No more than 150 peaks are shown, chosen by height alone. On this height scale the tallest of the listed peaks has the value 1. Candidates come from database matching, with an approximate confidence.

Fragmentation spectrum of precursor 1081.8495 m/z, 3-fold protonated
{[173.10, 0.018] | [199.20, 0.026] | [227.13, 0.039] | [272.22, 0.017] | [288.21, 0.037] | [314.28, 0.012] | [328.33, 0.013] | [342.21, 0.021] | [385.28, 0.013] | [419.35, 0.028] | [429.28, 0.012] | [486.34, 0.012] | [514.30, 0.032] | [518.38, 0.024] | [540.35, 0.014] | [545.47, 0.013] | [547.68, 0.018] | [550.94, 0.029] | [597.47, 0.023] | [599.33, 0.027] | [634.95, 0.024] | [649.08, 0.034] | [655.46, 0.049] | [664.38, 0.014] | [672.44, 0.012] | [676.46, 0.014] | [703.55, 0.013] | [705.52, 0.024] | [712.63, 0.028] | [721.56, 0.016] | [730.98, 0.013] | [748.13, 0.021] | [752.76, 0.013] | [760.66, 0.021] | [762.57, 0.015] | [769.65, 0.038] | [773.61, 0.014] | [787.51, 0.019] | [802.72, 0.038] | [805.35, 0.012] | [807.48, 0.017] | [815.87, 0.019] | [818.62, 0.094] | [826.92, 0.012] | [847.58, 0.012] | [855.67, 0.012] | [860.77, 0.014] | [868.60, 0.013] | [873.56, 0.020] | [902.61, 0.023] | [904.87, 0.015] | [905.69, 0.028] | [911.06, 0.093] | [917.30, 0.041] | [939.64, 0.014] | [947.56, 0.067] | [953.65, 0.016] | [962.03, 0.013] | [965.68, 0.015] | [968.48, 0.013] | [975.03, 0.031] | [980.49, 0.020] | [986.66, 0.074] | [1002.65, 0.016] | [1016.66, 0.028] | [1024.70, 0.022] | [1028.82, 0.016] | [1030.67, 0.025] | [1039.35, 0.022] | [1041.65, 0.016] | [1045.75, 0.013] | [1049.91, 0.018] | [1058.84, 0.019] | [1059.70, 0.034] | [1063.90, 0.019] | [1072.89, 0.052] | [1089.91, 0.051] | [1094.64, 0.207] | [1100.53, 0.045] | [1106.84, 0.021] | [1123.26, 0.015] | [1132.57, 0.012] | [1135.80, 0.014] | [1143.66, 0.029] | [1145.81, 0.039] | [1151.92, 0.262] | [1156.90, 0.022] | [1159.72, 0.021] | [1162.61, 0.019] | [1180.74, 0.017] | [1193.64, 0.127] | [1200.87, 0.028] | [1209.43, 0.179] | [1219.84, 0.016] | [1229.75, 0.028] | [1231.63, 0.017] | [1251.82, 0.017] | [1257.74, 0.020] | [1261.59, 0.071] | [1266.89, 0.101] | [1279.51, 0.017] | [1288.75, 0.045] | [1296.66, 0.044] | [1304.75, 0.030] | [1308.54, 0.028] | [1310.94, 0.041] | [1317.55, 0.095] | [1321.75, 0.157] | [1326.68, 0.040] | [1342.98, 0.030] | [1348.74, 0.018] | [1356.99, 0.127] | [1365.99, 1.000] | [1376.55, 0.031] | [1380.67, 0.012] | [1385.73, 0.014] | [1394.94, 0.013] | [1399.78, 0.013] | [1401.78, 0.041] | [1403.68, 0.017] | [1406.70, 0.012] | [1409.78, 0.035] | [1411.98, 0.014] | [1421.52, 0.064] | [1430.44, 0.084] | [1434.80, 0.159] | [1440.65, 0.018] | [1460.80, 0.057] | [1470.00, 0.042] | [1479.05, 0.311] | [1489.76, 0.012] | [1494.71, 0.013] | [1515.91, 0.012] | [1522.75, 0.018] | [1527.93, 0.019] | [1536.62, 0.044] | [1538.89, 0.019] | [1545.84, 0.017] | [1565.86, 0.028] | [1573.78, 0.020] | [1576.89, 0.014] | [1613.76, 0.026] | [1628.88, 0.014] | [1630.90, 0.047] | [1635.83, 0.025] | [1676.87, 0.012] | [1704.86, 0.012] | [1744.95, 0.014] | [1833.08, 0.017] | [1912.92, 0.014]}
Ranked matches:
#1 TADPEPTDDGQSRENPVLQVFEYHVFPR 0.99
PTMs: none; Formula: C143H211N39O48; Monoisotopic mass: 3242.5269 Da; Mass error: -0.1 ppm; Explained intensity: 54%; Cleavages seen: 17 of 27; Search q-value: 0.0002
Explained peaks:
- 288.21: b3
- 419.35: y3
- 514.30: b5
- 518.38: y4
- 597.47: y9++
- 655.46: y5
- 818.62: y6
- 905.69: b17++
- 911.06: y23+++
- 947.56: y7
- 1094.64: y8
- 1151.92: y19++
- 1193.64: y9
- 1209.43: y20++
- 1266.89: y21++
- 1304.75: y10-NH3
- 1317.55: y22++
- 1321.75: y10
- 1356.99: y23-H2O++
- 1365.99: y23++
- 1430.44: y24++
- 1434.80: y11
- 1479.05: y25++
- 1613.76: b15
- 1630.90: y13

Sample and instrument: Sample details: run type: fraction series; organism: Candidatus Nanohaloarchaeum antarcticus with Halorubrum lacusprofundi (enrichment co-culture); material: cells (whole cell protein extract); extract: SDS-PAGE gel slice, in-gel trypsin digest; fraction: gel slice below 52 kDa. The protease here was trypsin. Measurements were performed with Orbitrap Fusion Lumos as the instrument. The fragment scans are low resolution (about ±0.5 m/z).